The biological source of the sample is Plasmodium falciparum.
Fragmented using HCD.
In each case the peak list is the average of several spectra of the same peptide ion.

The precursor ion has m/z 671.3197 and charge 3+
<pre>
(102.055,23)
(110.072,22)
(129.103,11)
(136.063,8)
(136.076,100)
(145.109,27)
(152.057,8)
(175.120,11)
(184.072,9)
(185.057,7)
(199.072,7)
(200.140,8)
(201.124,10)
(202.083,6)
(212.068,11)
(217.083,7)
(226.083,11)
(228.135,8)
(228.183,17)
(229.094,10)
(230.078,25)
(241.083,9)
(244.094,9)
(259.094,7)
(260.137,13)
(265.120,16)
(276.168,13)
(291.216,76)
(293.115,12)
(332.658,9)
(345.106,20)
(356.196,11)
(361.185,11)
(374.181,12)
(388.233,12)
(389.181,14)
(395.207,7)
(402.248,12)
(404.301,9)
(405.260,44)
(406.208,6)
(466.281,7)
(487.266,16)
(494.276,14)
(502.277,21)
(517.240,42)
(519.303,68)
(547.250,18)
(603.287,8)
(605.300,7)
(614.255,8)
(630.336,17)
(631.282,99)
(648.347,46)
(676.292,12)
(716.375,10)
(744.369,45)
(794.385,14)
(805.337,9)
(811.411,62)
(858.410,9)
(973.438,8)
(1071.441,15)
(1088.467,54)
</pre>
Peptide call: [iTRAQ4plex]-DEQNINDDIYENNK[iTRAQ4plex] [secure]
Modified residues: an iTRAQ 4-plex tag on the N-terminus and an iTRAQ 4-plex tag on K14 | Calculated monoisotopic mass: 2010.9374 Da
Interpreted peaks: 291.216 -> y1 | 405.260 -> y2 | 519.303 -> y3 | 648.347 -> y4 | 811.411 -> y5 | 406.208 -> y5++ | 260.137 -> b1 | 389.181 -> b2 | 517.240 -> b3 | 631.282 -> b4 | 744.369 -> b5 | 858.410 -> b6 | 973.438 -> b7 | 1088.467 -> b8 | 388.233 -> y2-NH3 | 502.277 -> y3-NH3 | 630.336 -> y4-H2O | 794.385 -> y5-NH3 | 614.255 -> b4-NH3 | 1071.441 -> b8-NH3 | 361.185 -> a2 | 603.287 -> a4 | 716.375 -> a5 | 200.140 -> NI-CO internal | 202.083 -> ND-CO internal | 226.083 -> EN-H2O internal | 228.135 -> NI internal | 229.094 -> NN internal | 230.078 -> ND internal | 244.094 -> EN internal | 265.120 -> YE-CO internal | 293.115 -> YE internal | 345.106 -> NDD internal | 356.196 -> QNI internal | 102.055 -> immonium E | 136.076 -> immonium Y | 145.109 -> cleaved tag